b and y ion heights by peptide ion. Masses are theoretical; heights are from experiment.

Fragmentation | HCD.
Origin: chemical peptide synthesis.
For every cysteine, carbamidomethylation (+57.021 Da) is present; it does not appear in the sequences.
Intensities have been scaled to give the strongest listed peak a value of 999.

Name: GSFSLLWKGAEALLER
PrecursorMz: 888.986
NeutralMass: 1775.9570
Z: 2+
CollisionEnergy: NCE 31
mzs: [175.119, 292.129, 304.162, 379.161, 492.245, 493.785, 586.825, 601.367, 605.329, 643.367, 699.909, 730.409, 743.425, 791.409, 801.446, 816.959, 858.468, 860.475, 976.525, 986.563, 1047.562, 1172.642, 1285.726, 1398.810, 1485.842]
intensities: [90, 50, 20, 100, 110, 50, 70, 110, 100, 60, 60, 70, 70, 80, 80, 30, 999, 20, 20, 659, 20, 749, 280, 50, 10]
ann: ["y1", "b3", "y2", "b4", "b5", "y9++", "y10++", "y5", "b6", "y11++", "y12++", "y6", "y13++", "b7", "y7", "y14++", "y8", "y15++", "b9", "y9", "b10", "y10", "y11", "y12", "y13"]

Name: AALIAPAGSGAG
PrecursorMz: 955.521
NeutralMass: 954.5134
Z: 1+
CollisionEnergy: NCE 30
mzs: [204.098, 256.166, 348.151, 369.250, 419.188, 440.287, 516.241, 537.340, 587.278, 665.398, 700.362, 752.430]
intensities: [10, 250, 70, 180, 30, 90, 999, 20, 270, 10, 10, 20]
ann: ["y3", "b3", "y5", "b4", "y6", "b5", "y7", "b6", "y8", "b8", "y9", "b9"]

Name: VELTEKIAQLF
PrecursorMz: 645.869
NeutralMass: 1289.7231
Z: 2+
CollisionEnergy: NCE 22
mzs: [166.086, 229.118, 279.170, 342.202, 407.229, 443.250, 478.266, 506.787, 531.813, 563.329, 572.293, 591.350, 596.335, 700.388, 719.445, 813.472, 848.488, 884.509, 949.535, 1012.567, 1062.619, 1125.651, 1191.662]
intensities: [270, 999, 799, 270, 130, 120, 80, 450, 200, 490, 110, 40, 60, 50, 140, 170, 240, 210, 529, 909, 679, 150, 50]
ann: ["y1", "b2", "y2", "b3", "y3", "b4", "y4", "b9++", "y9++", "b10++", "b5", "y5", "y10++", "b6", "y6", "b7", "y7", "b8", "y8", "b9", "y9", "b10", "y10"]

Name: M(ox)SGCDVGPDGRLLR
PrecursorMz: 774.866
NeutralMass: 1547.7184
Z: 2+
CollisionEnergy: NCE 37
mzs: [175.119, 235.075, 288.203, 292.096, 401.287, 413.748, 442.259, 491.793, 549.307, 567.154, 614.410, 629.322, 657.833, 701.349, 826.489, 883.511, 982.579]
intensities: [330, 90, 30, 20, 50, 20, 120, 999, 20, 80, 360, 30, 130, 170, 20, 50, 20]
ann: ["y1", "b2", "y2", "b3", "y3", "y7++", "y8++", "y9++", "y10++", "b5", "y5", "y11++", "y12++", "y13++", "y7", "y8", "y9"]